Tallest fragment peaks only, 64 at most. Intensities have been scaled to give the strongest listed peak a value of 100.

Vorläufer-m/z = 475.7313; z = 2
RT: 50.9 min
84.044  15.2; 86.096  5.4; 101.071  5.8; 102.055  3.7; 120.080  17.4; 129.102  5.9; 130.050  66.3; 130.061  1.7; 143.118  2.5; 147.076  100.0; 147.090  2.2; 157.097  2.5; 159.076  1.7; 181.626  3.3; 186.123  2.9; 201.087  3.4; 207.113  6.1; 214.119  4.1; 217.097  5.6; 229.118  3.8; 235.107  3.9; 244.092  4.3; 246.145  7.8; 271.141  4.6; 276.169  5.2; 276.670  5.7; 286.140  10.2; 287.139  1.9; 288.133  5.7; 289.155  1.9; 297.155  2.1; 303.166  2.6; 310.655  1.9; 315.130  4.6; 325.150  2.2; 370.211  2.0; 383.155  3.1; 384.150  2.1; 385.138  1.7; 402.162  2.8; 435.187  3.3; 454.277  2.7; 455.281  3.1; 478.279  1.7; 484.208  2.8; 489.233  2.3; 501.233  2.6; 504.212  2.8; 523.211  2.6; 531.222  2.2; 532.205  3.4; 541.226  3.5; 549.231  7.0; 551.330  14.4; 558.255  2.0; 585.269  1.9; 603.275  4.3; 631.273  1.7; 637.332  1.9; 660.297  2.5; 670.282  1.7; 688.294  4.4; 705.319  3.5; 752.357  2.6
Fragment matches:
  147.076 y1+ +Q
  246.145 y2+ +V
  303.166 y3+ +G
  235.107 b2+ +FS
  435.187 b4+ +AE
  549.231 b5+ +N
  705.319 b7+ +VG
  130.050 y1-NH3+
  229.118 y2-NH3+
  286.140 y3-NH3+
  217.097 b2-H2O+
  288.133 b3-H2O+
  531.222 b5-H2O+
  532.205 b5-NH3+
  631.273 b6-NH3+
  688.294 b7-NH3+
  207.113 a2+
  129.102 internal VG-CO
  157.097 internal VG
  159.076 internal SA
  186.123 internal NV-CO
  201.087 internal AE
  214.119 internal NV
  244.092 internal EN
  271.141 internal NVG
  315.130 internal AEN
  370.211 internal NVGV
  402.162 internal SAEN
  84.044 E-H2O immonium
  101.071 Q immonium
  102.055 E immonium
  120.080 F immonium
Best match: FSAENVGVQ (firm, 99%)
Mods: none
Elemental formula: C41H63N11O15
Precursor mass error: -2.6 ppm
Share of listed intensity explained: 76%
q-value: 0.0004
Precursor neutral mass: 949.448 Da
Specificity: one end was not made by the enzyme
Order not fixed by the main ion series: F1-S2, A3-E4

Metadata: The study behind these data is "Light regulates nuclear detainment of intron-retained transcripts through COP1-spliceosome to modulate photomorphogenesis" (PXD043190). The sample under study is from Arabidopsis thaliana. Recorded for this sample: genotype: DCS1 overexpression (YFP tag); treatment: immunoprecipitation bait DCS1 (YFP tag). The sample was digested using trypsin. Fragmentation by HCD; spectra measured on Orbitrap Fusion.